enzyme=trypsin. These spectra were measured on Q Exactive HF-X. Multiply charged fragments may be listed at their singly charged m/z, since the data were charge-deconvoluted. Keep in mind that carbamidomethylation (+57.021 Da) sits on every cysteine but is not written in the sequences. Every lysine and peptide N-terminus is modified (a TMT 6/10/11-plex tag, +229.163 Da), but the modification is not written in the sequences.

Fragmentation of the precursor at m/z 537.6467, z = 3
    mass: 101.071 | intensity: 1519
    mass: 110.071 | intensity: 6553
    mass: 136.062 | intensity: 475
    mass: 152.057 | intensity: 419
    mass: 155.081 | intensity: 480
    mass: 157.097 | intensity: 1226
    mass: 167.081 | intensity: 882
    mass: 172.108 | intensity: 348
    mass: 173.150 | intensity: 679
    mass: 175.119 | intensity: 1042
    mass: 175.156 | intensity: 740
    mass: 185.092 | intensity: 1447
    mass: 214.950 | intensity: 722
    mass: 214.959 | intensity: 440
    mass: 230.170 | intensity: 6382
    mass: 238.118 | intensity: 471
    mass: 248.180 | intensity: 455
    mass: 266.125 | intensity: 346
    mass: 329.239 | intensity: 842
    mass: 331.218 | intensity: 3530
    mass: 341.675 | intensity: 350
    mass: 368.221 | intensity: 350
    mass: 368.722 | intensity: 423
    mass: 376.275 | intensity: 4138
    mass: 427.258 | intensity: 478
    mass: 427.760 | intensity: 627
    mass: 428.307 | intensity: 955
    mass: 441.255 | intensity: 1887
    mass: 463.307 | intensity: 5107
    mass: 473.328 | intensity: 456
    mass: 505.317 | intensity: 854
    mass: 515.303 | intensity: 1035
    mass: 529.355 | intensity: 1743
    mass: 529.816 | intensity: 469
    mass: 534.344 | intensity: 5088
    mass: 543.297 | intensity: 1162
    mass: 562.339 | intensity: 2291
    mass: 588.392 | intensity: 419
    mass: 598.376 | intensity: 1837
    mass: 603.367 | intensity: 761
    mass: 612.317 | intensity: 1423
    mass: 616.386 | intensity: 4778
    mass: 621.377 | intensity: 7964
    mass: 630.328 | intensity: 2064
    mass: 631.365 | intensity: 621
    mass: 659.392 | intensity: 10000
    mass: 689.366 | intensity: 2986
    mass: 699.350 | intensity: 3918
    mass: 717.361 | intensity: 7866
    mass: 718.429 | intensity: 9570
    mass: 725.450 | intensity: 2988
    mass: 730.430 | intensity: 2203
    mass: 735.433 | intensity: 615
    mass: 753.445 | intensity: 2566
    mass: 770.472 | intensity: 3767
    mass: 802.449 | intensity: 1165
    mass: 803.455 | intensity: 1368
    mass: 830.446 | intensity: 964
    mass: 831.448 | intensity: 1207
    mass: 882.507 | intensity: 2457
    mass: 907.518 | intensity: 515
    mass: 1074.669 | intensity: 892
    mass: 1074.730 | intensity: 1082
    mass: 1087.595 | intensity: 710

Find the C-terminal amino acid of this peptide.
Lysine (K).

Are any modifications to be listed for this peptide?
No, there is none to report.

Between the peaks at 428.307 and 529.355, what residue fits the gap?
With a residue mass of 101.048, threonine (T) matches the gap of 101.048.

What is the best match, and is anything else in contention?
VVTSHQAPGEK
Chance of being right: 99%

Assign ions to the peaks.
Q immonium	101.071
H immonium	110.071
whole tag	230.170
b1	329.239
b5-H2O++	368.221
y1	376.275
b2	428.307
b6++	441.255
y2	505.317
b3	529.355
y3	562.339
a4	588.392
b4-H2O	598.376
b4	616.386
y4	659.392
a5	725.450
y5	730.430
b5-H2O	735.433
b5	753.445